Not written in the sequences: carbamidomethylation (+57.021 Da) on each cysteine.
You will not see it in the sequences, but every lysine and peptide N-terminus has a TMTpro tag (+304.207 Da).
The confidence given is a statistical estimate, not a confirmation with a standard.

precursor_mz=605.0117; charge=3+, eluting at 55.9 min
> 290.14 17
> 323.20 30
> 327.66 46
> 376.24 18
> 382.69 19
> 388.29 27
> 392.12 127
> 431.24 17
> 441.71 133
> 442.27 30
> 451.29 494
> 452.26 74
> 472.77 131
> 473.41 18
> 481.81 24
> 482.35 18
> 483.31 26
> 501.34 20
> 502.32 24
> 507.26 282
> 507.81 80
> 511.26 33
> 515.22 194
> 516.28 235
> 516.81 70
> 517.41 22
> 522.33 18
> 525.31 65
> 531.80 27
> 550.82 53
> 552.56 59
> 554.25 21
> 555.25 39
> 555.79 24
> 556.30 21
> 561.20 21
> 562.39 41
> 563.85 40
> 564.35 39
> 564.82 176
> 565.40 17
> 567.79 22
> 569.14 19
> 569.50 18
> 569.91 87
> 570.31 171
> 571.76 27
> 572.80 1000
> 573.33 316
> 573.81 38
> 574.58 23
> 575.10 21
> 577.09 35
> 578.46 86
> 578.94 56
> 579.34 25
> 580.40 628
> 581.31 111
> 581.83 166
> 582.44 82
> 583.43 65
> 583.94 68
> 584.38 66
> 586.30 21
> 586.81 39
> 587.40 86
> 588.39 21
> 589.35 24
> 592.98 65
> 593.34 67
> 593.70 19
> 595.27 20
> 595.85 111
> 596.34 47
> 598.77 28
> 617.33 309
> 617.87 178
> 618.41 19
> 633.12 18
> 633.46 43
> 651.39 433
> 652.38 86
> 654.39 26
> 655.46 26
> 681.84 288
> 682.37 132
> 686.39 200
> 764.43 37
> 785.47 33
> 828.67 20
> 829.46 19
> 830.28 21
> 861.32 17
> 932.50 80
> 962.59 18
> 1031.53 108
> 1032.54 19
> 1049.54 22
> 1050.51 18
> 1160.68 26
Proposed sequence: AAPDTTTSLAEK
Assignment confidence: secure
Modifications: only the fixed ones | Molecular formula: C66[13C]14H135N15[15N]4O27 | Share of listed intensity explained: 48% | Organism: Streptomyces formicae
Fragment ions: 451.29 [y1]; 452.26 [y1 M+1]; 472.77 [b7-H2O 2+]; 516.28 [a3 or b8-H2O 2+]; 562.39 [y2-H2O]; 572.80 [b9-H2O 2+]; 580.40 [y2]; 581.31 [y2 M+1]; 581.83 [b9 2+]; 617.33 [b10 2+]; 651.39 [y3]; 652.38 [y3 M+1]; 681.84 [b11 2+]; 764.43 [y4]; 1031.53 [b8-H2O]; 1032.54 [b8-H2O M+1]; 1049.54 [b8]; 1050.51 [b8 M+1]

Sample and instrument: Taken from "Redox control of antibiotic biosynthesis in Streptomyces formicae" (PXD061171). Organism(s): Streptomyces formicae. Sample details: material: whole-cell biomass; medium: SFM agar; time: 5 days growth. Enzyme used for proteolysis: trypsin. Acquisition: CID on Orbitrap Eclipse. The fragment scans are low resolution (about ±0.5 m/z).